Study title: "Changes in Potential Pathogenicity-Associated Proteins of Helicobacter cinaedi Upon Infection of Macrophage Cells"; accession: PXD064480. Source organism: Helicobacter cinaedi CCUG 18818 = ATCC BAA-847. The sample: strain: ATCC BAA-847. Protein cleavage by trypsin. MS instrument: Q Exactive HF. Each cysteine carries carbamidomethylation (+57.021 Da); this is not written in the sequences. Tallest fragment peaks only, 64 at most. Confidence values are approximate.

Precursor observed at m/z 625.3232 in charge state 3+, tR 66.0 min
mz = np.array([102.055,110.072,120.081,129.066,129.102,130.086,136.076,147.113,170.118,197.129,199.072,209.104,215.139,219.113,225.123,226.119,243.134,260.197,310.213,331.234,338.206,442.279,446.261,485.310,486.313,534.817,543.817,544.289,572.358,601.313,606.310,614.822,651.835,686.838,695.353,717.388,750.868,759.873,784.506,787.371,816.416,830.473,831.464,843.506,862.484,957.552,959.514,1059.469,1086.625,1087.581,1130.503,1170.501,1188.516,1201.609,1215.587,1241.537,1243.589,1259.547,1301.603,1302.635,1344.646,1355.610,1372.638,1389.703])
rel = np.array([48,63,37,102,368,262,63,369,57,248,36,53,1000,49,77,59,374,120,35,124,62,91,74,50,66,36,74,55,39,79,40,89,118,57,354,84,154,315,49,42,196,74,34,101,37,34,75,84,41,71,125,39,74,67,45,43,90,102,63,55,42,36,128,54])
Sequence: EIIESTNQEIRDDAIK
Est. probability: 0.99
Molecular formula: C78H132N22O31
Calculated mass: 1872.9429 Da
Precursor error: +2.6 ppm
Share of listed intensity explained: 64%
Cleavages seen: 13 of 15
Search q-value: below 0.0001
Protein's organism: Helicobacter cinaedi
Ion assignments: 147.113: y1, 260.197: y2, 331.234: y3, 446.261: y4, 717.388: y6, 830.473: y7, 959.514: y8, 1087.581: y9, 544.289: y9^2, 1201.609: y10, 601.313: y10^2, 651.835: y11^2, 1389.703: y12, 695.353: y12^2, 759.873: y13^2, 816.416: y14^2, 243.134: b2, 129.102: y1-18, 130.086: y1-17, 686.838: y12-17^2, 750.868: y13-18^2, 225.123: b2-18, 338.206: b3-18, 102.055: a1, 215.139: a2